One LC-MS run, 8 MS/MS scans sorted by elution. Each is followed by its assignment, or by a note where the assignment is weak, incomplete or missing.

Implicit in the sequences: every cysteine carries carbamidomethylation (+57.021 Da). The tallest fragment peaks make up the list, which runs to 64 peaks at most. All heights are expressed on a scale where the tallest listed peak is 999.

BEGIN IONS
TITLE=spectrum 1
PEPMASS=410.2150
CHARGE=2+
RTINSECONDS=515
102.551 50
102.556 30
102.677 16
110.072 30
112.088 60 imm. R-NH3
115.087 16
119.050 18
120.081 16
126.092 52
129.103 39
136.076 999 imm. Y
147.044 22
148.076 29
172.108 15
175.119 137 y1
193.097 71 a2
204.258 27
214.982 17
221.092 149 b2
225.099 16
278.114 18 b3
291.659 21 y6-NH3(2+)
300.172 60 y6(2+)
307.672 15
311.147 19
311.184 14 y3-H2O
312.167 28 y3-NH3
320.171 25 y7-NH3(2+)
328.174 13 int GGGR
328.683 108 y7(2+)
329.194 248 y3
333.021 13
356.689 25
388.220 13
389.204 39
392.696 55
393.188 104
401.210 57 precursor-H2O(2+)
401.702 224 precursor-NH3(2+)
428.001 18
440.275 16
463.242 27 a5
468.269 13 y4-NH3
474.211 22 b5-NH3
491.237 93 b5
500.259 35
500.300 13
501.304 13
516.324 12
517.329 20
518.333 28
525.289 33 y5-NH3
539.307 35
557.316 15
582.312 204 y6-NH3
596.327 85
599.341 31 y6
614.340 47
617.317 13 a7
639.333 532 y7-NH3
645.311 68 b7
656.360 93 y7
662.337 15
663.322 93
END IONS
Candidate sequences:
1. YGGGRPGR | 0.95
Protein match: Small ribosomal subunit protein uS4 (RPS9, P46781)
Residues: 165-172

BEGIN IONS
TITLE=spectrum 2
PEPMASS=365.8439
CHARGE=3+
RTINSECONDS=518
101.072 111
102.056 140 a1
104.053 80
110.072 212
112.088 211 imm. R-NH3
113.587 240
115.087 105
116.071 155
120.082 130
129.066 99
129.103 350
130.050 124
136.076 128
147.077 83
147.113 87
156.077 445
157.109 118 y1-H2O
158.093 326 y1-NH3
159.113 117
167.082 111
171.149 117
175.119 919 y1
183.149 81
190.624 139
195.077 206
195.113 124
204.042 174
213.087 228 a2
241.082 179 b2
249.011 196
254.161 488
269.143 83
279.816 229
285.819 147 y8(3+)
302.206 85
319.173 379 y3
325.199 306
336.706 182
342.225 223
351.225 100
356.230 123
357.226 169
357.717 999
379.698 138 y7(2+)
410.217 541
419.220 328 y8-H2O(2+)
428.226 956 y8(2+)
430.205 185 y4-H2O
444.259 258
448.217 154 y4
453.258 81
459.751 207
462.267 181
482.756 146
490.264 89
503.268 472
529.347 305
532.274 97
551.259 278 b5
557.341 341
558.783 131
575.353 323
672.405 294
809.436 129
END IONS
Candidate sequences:
1. EE(-18.01)PRGPEGSR | 0.45
2. E(-18.01)EPRGPEGSR | 0.45
Protein match: CCAAT/enhancer-binding protein epsilon (CEBPE, Q15744)
Residues: 122-131

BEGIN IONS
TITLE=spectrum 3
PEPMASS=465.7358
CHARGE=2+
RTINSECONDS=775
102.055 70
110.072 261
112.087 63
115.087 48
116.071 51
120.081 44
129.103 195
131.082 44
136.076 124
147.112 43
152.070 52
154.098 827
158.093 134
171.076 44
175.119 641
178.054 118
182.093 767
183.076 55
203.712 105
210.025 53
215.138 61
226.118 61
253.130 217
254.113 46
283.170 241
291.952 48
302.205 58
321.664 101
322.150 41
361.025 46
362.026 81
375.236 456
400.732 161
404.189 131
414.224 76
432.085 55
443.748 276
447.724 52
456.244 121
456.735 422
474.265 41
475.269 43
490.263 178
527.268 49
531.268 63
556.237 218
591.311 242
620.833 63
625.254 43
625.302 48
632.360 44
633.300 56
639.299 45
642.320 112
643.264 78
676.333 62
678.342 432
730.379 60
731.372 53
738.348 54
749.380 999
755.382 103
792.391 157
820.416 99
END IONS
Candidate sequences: unidentified

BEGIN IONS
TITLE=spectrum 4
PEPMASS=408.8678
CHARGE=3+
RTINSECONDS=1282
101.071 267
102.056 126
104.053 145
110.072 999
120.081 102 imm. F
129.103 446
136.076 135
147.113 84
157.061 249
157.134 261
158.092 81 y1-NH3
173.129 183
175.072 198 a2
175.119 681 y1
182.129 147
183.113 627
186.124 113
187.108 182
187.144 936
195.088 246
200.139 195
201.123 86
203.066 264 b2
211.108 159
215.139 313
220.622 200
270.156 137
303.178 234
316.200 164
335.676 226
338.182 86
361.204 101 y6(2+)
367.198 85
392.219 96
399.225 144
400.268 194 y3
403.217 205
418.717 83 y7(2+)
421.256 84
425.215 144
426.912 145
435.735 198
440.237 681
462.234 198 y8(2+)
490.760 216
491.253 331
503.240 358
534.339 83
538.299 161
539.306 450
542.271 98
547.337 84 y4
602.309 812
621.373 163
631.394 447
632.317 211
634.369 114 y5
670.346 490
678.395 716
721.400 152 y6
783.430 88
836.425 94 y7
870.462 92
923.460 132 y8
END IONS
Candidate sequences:
1. SDVSDSSFPKR | 0.99
Protein match: AT-rich interactive domain-containing protein 1B (ARID1B, Q8NFD5)
Residues: 1311-1321

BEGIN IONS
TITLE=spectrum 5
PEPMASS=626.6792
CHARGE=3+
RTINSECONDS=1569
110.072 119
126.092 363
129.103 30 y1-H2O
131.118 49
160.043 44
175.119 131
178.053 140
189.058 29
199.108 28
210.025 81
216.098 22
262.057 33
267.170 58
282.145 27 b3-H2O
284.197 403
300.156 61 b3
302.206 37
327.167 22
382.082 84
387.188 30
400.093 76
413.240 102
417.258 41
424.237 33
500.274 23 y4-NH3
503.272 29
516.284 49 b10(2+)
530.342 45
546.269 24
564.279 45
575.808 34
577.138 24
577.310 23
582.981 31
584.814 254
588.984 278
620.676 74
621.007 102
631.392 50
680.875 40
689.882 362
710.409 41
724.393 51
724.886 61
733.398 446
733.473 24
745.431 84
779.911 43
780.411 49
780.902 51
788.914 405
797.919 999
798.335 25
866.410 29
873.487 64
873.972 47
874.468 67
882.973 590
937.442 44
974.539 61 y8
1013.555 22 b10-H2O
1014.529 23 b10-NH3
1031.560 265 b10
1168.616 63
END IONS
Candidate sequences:
1. VAEAFARTGKSIEQLEK with an M+1 precursor | 0.30
2. LVAFSTWIDRTRWAR | 0.10

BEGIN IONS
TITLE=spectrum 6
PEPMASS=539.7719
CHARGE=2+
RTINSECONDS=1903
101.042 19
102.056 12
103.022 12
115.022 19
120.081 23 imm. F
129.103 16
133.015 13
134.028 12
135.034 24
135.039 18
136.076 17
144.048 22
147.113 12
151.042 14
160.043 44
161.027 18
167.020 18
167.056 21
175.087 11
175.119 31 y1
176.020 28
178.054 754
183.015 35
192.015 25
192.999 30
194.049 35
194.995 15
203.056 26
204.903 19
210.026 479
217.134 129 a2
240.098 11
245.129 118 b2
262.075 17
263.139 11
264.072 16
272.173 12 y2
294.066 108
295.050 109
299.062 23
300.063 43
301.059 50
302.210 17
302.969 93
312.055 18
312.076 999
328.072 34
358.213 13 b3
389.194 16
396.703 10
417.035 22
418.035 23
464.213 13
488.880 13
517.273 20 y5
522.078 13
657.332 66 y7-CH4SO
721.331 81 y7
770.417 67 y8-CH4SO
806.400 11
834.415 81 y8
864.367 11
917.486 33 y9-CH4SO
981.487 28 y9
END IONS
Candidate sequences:
1. PFIGM(+15.99)SSAPR | 0.80

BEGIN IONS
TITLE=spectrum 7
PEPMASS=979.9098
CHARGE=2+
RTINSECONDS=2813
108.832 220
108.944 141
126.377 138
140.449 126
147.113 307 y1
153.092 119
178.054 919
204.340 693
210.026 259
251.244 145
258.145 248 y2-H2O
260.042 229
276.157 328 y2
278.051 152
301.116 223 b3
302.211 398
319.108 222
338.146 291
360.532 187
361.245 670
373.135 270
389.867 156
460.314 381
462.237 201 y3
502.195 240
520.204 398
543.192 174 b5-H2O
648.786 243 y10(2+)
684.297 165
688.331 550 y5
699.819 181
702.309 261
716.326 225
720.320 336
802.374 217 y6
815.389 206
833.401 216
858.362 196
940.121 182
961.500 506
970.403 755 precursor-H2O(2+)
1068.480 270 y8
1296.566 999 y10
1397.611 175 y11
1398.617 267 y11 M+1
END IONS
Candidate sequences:
1. ENGMETPMHENPEWEK with an M+1 precursor | 0.99
Protein match: Leukocyte receptor cluster member 8 (LENG8, Q96PV6)
Residues: 26-41

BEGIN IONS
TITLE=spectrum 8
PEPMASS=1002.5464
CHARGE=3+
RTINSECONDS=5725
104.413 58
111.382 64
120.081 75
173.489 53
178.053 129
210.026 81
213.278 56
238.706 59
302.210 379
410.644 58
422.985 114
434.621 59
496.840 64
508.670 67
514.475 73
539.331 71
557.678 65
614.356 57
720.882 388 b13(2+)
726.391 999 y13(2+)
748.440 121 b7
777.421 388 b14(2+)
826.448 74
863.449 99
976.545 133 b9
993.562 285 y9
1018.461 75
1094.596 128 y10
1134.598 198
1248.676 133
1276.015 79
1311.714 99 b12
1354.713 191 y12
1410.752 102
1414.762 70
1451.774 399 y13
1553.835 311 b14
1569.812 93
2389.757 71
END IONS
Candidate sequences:
1. VLGDHLLLDPTHELPPYTPPPMLSPVR with an M+1 precursor | 0.90
Protein match: Transcriptional-regulating factor 1 (TRERF1, Q96PN7)
Residues: 692-718

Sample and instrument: Sample origin: Homo sapiens. Recorded for this sample: strain: NB4; material: cells; extract: neutravidin pulldown of biotinylated proteins; method: BioID, label-free DDA, Q Exactive HF-X. Protease for the digest: trypsin. Fragmentation technique: HCD.